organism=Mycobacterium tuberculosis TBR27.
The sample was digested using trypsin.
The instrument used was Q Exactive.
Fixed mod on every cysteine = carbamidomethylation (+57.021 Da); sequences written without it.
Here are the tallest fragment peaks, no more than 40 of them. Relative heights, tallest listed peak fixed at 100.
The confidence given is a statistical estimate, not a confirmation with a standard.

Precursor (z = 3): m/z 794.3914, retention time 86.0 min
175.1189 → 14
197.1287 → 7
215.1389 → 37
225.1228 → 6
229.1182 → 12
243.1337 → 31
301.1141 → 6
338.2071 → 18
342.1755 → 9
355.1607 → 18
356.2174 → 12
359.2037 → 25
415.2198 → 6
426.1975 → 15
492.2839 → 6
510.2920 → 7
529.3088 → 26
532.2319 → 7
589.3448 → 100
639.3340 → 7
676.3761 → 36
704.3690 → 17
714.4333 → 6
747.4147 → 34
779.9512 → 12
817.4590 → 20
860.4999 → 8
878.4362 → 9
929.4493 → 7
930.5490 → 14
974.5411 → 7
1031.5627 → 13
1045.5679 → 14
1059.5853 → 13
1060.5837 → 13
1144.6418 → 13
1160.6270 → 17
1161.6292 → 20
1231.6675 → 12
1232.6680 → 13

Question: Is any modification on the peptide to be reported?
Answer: Yes, it has oxidation on M10.

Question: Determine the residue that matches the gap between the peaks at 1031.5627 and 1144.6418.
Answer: The distance between the peaks is 113.0791, which fits the residue mass of leucine or isoleucine (L/I), 113.0841.

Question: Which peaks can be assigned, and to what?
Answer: y1 at 175.1189 | y3 at 359.2037 | y5 at 529.3088 | y6 at 676.3761 | y7 at 747.4147 | y8 at 860.4999 | y9 at 974.5411 | y10 at 1031.5627 | y11 at 1144.6418 | b2 at 229.1182 | y3-NH3 at 342.1755 | internal DAN at 301.1141

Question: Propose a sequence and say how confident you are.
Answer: IDANYEPWTM(+15.99)LGNLAFGLPSR
Reliability: confident, 98%

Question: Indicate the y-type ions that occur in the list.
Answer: y1, y3, y5, y6, y7, y8, y9, y10 and y11.

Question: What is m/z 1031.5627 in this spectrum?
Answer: At m/z 1031.5627 the ion is y10, which denotes the last 10 residues (GNLAFGLPSR), charge 1+.

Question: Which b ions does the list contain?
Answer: b2.

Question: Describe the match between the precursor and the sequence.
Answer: With a calculated m/z of 794.3913, the error comes to +0.1 ppm.